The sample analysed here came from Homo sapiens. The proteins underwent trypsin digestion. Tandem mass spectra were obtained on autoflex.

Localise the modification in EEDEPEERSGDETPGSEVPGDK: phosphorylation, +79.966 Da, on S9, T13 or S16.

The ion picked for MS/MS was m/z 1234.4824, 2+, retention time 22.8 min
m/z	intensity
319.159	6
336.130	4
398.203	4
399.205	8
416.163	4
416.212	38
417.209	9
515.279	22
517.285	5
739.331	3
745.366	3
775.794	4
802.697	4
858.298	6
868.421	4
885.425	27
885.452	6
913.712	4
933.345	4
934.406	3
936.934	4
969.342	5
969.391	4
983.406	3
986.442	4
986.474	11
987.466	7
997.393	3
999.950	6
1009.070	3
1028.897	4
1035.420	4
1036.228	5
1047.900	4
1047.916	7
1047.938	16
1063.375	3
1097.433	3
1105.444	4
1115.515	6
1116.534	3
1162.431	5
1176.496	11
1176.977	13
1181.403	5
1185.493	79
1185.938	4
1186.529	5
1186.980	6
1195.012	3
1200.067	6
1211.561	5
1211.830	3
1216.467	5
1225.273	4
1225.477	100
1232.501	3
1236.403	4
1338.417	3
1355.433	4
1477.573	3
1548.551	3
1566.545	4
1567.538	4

The modification sits at S9, so the peptide is EEDEPEERS[Phospho]GDETPGSEVPGDK. Modification at S9 explains y10 at 986.474, y11 at 1115.515 and b9 at 1181.403; modification at T13 does not. y9 at 885.425, y10 at 986.474 and y11 at 1115.515 can be matched with the modification on S9, but not with it on S16.

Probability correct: 0.99
Annotated peaks: [(319.159, "y3"), (416.212, "y4"), (515.279, "y5"), (885.425, "y9"), (986.474, "y10"), (1115.515, "y11"), (983.406, "y18^2"), (1047.938, "y19^2"), (1105.444, "y20^2"), (858.298, "b7"), (1181.403, "b9"), (398.203, "y4-H2O"), (934.406, "y18-H3PO4^2"), (1185.493, "p-H3PO4^2"), (1225.477, "p-H2O^2")]